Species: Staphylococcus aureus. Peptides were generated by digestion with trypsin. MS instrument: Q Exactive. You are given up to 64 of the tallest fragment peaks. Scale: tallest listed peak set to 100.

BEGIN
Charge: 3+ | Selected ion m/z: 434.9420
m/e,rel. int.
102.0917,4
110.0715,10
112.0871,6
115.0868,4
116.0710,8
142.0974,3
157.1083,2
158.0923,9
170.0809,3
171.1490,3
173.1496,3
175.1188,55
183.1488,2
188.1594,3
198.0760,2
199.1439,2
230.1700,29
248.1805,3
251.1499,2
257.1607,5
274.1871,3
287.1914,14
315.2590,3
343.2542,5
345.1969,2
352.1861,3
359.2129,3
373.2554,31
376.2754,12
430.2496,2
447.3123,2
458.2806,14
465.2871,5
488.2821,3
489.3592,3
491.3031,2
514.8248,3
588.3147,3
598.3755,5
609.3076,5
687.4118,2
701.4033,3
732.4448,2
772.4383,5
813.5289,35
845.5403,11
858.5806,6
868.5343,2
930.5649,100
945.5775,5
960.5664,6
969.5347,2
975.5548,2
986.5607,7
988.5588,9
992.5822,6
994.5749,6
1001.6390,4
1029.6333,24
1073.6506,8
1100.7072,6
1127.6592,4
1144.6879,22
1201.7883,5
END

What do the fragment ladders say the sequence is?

Given a precursor m/z of 434.9420 and a charge of 3+, the neutral mass equals 1301.804 Da.

y ladder, read from the C-terminal end, beginning with water plus a proton (19.018):
y1 175.1188: +156.1010 = R
y2 274.1871: +99.0683 = V
y3 373.2554: +99.0683 = V
y4 488.2821: +115.0267 = D
y5 845.5403: +357.2582 = K(+229.16)
y6 960.5664: +115.0261 = D
Interval from the last y ion to the full peptide (MH+): 342.25 = L/I with the terminal +229.16

We read the b series from the N-terminus, starting from a proton (1.007):
b1 343.2542: +342.2469 = L/I with the terminal +229.16
b2 458.2806: +115.0264 = D
b4 930.5649: +472.2843 = a mass that would fit D + K(+229.16)
b5 1029.6333: +99.0684 = V
Final b -> MH+ less water: 255.17 = a mass that would fit R + V

The matched sequence, [TMT6plex]-LDK[TMT6plex]DVVR, has a theoretical mass of 1301.807 Da. The masses do not tell L from I, so that choice is not read from the ladders.

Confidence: very strong, 99%
Interpreted peaks:
- imm. R-NH3, 112.09
- y1-H2O, 157.11
- y1-NH3, 158.09
- internal-VV-CO, 171.15
- y1, 175.12
- internal-VV, 199.14
- cleaved tag, 230.17
- y2-NH3, 257.16
- y2, 274.19
- a1, 315.26
- b1, 343.25
- y3, 373.26
- b2, 458.28
- y4, 488.28
- internal-DK[TMT6plex]D, 588.31
- y5, 845.54
- b4, 930.56
- y6, 960.57
- a5, 1001.64
- b5, 1029.63